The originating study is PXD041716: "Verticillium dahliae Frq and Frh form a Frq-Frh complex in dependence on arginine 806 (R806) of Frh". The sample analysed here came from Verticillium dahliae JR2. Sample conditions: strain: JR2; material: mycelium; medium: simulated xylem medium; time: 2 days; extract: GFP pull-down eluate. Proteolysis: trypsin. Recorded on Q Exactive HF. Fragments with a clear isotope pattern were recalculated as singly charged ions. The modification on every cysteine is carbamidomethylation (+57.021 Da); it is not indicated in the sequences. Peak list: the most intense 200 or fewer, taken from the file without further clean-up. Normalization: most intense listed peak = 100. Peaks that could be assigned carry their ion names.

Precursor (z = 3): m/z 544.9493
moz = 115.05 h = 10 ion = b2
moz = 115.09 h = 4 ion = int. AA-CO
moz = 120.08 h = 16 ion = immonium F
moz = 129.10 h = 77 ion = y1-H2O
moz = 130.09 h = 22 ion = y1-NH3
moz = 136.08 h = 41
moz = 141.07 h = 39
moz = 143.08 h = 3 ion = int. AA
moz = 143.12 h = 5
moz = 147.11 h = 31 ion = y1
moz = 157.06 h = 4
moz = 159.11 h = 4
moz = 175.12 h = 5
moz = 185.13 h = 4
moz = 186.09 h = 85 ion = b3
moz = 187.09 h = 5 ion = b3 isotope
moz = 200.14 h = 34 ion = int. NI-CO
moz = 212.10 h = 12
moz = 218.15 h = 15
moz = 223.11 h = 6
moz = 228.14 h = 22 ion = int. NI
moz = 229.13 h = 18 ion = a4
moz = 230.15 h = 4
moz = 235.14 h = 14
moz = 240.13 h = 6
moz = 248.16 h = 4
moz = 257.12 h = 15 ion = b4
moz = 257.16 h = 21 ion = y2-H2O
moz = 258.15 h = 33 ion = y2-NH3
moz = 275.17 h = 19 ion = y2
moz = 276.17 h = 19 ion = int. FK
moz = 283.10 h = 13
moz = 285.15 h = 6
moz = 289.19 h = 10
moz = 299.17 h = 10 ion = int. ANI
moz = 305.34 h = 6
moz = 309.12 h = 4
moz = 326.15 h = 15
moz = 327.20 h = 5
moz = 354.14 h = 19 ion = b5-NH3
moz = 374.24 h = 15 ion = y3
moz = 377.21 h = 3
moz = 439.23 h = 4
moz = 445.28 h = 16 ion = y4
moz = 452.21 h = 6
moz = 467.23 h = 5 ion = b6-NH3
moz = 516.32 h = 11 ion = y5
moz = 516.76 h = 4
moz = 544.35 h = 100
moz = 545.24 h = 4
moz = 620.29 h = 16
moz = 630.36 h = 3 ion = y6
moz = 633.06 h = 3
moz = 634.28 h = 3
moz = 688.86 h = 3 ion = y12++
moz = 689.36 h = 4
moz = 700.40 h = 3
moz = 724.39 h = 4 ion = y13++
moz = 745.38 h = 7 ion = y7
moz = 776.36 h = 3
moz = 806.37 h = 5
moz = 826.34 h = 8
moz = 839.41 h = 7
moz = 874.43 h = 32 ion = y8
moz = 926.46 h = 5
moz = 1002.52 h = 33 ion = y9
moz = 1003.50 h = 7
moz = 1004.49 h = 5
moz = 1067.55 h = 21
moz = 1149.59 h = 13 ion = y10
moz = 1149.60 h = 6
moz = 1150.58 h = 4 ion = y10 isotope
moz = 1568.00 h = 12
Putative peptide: GGAANIFKEDNAAVQK 0.99
Calculated mass: 1631.8267 Da
Matched intensity: 58%
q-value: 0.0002
Source protein: Uncharacterized protein (BJF96_g4856, A0A2J8FS68)
Protein positions: 79-94
Species: Verticillium dahliae
Measured neutral mass: 1631.826 Da